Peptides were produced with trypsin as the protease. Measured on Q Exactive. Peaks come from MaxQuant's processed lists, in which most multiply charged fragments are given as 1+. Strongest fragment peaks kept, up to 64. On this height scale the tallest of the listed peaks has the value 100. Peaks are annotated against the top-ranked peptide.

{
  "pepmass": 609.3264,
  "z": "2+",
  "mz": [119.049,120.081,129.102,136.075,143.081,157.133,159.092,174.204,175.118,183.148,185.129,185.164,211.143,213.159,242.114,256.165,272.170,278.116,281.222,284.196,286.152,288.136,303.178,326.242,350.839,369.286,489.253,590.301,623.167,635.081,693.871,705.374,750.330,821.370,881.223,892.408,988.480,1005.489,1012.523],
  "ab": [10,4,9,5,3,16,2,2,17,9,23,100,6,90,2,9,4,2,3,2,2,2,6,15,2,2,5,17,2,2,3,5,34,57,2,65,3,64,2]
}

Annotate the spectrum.
y1 +R 175.118; y2 +Q 303.178; y3 +W 489.253; y4 +T 590.301; y5 +C[Carbamidomethyl] 750.330; y6 +A 821.370; y7 +A 892.408; y8 +L 1005.489; b2 +LV 213.159; b3 +L 326.242; y2-NH3 286.152; a2 185.164; int(AA) 143.081; int(LA-CO) 157.133; int(LA) 185.129; int(LAA) 256.165; int(VLA) 284.196; imm(W) 159.092

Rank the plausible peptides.
LVLAAC[Carbamidomethyl]TWQR
Estimated probability: 99%

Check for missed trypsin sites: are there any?
Count: 0.

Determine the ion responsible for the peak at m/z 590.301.
The signal at m/z 590.301 is annotated y4: the last 4 residues (TWQR), charge 1+.

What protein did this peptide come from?
Translation elongation factor EF-3 (DASC09_002270, A0AAV5QDZ7, Saccharomycopsis crataegensis), residues 907 to 916.

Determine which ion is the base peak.
You are looking at a2 at m/z 185.164, which corresponds to the first 2 residues (LV), charge 1+, minus CO.